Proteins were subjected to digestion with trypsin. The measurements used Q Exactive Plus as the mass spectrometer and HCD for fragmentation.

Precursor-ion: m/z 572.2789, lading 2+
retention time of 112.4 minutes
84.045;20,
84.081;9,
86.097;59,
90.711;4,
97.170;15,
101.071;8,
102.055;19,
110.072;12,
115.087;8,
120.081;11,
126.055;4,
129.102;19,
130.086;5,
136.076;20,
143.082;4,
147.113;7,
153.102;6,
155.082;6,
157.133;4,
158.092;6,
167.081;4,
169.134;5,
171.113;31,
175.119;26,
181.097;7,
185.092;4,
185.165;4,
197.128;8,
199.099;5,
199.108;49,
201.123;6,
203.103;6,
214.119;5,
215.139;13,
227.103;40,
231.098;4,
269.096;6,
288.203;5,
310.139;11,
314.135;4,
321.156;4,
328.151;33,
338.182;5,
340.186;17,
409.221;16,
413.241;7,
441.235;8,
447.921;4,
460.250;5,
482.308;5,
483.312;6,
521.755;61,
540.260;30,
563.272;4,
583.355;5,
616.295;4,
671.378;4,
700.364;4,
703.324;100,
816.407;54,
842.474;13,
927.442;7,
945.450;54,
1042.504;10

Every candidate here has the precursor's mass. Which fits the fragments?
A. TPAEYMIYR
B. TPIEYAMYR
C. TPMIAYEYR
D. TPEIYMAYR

Choose D, TPEIYMAYR. A count of matched b and y ions gives 6 for A, 9 for B, 6 for C and 12 for D.

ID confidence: almost certain
Identified fragments: 84.045 immonium E-H2O | 86.097 immonium L/I | 102.055 immonium E | 136.076 immonium Y | 158.092 y1-NH3 | 171.113 a2 | 175.119 y1 | 181.097 b2-H2O | 199.108 b2 | 227.103 internal PE | 310.139 b3-H2O | 321.156 y2-NH3 | 328.151 b3 | 338.182 y2 | 340.186 internal PEI | 409.221 y3 | 413.241 a4 | 441.235 b4 | 521.755 y8^2 | 540.260 y4 | 563.272 precursor-H2O^2 | 703.324 y5 | 816.407 y6 | 927.442 y7-H2O | 945.450 y7 | 1042.504 y8